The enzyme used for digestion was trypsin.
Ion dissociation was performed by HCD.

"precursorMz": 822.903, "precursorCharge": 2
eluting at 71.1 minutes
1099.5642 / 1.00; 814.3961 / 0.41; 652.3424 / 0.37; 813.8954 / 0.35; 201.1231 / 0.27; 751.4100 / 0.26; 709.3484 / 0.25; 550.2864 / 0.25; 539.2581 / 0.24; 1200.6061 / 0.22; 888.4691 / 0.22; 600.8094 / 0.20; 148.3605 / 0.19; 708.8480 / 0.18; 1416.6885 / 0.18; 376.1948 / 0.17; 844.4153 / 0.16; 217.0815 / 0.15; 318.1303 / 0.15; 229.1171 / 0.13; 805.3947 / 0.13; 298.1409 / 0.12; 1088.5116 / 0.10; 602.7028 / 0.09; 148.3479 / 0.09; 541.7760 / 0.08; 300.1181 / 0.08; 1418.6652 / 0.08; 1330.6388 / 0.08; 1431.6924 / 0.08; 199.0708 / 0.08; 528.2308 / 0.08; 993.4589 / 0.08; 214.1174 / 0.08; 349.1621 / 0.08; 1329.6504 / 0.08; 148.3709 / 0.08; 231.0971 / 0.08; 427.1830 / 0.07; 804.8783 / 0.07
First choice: EVSETPNHVLYSNR (prob. 99%)
Modified residues: none | Calculated monoisotopic mass: 1643.7903 Da | Share of listed intensity explained: 83% | Backbone bonds with an ion: 9 of 13 | Neutral mass: 1643.791 Da | Termini: one end was not made by the enzyme
Annotated peaks: y9+ at 1099.5642; parent-NH3++ at 814.3961; y5+ at 652.3424; parent-H2O++ at 813.8954; a2+ at 201.1231; y6+ at 751.4100; y12++ M+1 at 709.3484; y9++ at 550.2864; y4+ at 539.2581; y10+ at 1200.6061; y7+ at 888.4691; y10++ at 600.8094; y12++ at 708.8480; y12+ at 1416.6885; y3+ at 376.1948; int SE at 217.0815; int SET at 318.1303; b2+ at 229.1171; b3-H2O+ at 298.1409; y9-NH3++ at 541.7760; int SET-H2O at 300.1181; int SE-H2O at 199.0708; b5-H2O+ at 528.2308; b9+ at 993.4589; int PNH at 349.1621; y11+ at 1329.6504; int ET at 231.0971; b4-H2O+ at 427.1830